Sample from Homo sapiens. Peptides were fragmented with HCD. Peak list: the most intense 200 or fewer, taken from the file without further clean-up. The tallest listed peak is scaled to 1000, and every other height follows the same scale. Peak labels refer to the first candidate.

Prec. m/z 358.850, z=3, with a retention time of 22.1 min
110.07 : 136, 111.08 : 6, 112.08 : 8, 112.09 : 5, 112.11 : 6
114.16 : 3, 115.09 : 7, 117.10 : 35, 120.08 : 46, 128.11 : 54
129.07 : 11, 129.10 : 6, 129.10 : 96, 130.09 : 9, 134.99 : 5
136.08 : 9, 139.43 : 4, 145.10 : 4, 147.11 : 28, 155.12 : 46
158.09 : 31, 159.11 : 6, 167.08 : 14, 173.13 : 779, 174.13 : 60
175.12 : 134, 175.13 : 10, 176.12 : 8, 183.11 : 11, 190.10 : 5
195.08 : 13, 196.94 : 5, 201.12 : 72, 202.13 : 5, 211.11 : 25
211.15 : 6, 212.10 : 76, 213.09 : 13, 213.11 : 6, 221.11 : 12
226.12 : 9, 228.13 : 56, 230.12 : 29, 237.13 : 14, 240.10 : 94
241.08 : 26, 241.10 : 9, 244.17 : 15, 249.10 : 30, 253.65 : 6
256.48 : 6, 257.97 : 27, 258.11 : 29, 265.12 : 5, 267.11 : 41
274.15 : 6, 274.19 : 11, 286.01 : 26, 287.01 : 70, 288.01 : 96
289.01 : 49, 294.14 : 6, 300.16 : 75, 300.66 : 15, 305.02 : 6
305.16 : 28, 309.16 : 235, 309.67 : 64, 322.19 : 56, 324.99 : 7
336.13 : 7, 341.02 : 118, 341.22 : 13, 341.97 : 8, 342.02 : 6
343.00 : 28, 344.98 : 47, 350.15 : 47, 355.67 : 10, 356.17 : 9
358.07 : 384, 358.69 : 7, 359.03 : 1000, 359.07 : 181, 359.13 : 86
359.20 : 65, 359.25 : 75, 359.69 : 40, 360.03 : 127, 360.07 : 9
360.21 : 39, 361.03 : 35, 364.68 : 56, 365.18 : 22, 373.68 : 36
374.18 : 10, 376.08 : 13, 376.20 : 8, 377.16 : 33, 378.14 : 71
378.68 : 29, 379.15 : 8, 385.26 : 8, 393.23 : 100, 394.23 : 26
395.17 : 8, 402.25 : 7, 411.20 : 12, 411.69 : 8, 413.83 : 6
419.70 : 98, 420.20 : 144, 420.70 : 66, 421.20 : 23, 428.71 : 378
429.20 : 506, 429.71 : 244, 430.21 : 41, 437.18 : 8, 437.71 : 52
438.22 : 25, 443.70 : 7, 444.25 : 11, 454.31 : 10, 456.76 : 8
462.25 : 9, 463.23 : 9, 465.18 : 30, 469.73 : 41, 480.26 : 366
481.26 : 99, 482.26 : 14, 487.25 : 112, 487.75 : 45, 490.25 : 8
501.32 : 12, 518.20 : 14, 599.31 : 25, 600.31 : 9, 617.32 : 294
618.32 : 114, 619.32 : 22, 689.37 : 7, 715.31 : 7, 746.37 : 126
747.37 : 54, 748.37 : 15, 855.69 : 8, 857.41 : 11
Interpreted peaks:
* 110.07 = imm. H
* 111.08 = imm. H iso1
* 112.09 = imm. R-NH3
* 120.08 = imm. F
* 158.09 = y1-NH3
* 173.13 = a2
* 174.13 = a2 iso1
* 175.12 = y1
* 175.13 = a2 iso2
* 176.12 = y1 iso1
* 183.11 = b2-H2O
* 201.12 = b2
* 202.13 = b2 iso1
* 228.13 = internal VQ
* 230.12 = internal QE-CO
* 240.10 = internal QE-H2O
* 241.10 = internal QE-H2O iso1
* 249.10 = internal EH-H2O
* 258.11 = internal QE
* 267.11 = internal EH
* 300.16 = y5-H2O^2
* 300.66 = y5-H2O^2 iso1
* 305.16 = y2-NH3
* 309.16 = y5^2
* 309.67 = y5^2 iso1
* 322.19 = y2
* 364.68 = y6-H2O^2
* 365.18 = y6-H2O^2 iso1
* 373.68 = y6^2
* 374.18 = y6^2 iso1
* 376.20 = y3-NH3
* 377.16 = internal QEH-H2O
* 393.23 = y3
* 394.23 = y3 iso1
* 395.17 = internal QEH
* 428.71 = y7-H2O^2
* 429.20 = y7-NH3^2
* 429.71 = y7-NH3^2 iso1
* 430.21 = y7-NH3^2 iso2
* 437.71 = y7^2
* 462.25 = y4-H2O
* 463.23 = y4-NH3
* 480.26 = y4
* 481.26 = y4 iso1
* 487.25 = y8^2
* 487.75 = y8^2 iso1
* 599.31 = y5-H2O
* 600.31 = y5-H2O iso1
* 617.32 = y5
* 618.32 = y5 iso1
* 619.32 = y5 iso2
* 746.37 = y6
* 747.37 = y6 iso1
* 748.37 = y6 iso2
Call: TVQEHSAFR
Estimated probability: 90%
PTMs: none
Calculated mass: 1073.5254 Da
Share of listed intensity explained: 55%
Protein's organism: Homo sapiens
Residues whose order the peaks leave open: none